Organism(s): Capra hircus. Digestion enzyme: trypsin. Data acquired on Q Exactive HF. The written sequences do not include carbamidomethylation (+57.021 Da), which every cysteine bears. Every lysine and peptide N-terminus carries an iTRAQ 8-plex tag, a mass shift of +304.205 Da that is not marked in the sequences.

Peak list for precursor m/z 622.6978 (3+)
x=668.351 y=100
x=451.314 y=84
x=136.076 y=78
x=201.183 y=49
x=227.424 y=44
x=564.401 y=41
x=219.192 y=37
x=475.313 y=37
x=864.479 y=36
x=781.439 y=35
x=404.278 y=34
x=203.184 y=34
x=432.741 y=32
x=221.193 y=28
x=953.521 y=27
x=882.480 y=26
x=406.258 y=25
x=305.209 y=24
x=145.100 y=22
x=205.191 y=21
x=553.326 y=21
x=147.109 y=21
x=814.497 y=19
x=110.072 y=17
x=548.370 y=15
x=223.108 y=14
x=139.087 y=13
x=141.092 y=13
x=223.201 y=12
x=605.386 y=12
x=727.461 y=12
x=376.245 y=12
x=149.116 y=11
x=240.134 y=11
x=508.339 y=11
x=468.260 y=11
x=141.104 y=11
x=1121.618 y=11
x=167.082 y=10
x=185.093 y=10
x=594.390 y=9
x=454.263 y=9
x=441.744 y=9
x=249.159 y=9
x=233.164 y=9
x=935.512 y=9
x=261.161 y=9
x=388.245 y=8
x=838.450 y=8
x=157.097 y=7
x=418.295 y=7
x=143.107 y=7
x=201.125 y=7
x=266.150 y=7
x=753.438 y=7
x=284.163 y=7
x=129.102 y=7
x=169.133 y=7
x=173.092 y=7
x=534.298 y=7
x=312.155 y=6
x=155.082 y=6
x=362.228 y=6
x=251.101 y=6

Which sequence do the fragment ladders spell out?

Precursor (3+) at m/z 622.6978: neutral mass 1865.072 Da.

Take water plus a proton (19.018) as the start and read the y series from the C-terminus:
y1 451.314: +432.296 = K(+304.21)
y2 564.401: +113.087 = L/I
y3 727.461: +163.060 = Y
y4 814.497: +87.036 = S
Last y ion to MH+: 1051.58 = a gap, left open

b ladder (N-terminus first), start = proton (1.007):
b1 406.258: +405.251 = T with the terminal +304.21
b2 553.326: +147.068 = F
b3 668.351: +115.025 = D
b4 781.439: +113.088 = L/I
b5 882.480: +101.041 = T
b6 953.521: +71.041 = A

Joining the ladders at b 953.521 and y 814.497: 99.07 = V

Assigned peptide TFDLTAVSYLK, theoretical mass 1865.076 Da. Telling L from I takes more than these masses.

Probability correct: 0.99
Peak annotations: imm(Y) 136.076; int TA-H2O 155.082; int TA 173.092; int SY-CO 223.108; int SY 251.101; tag ion 305.209; b1 406.258; y1 451.314; b2 553.326; y2 564.401; b3 668.351; y3 727.461; a4 753.438; b4 781.439; y4 814.497; b5-H2O 864.479; b5 882.480; b6-H2O 935.512; b6 953.521; b8-H2O 1121.618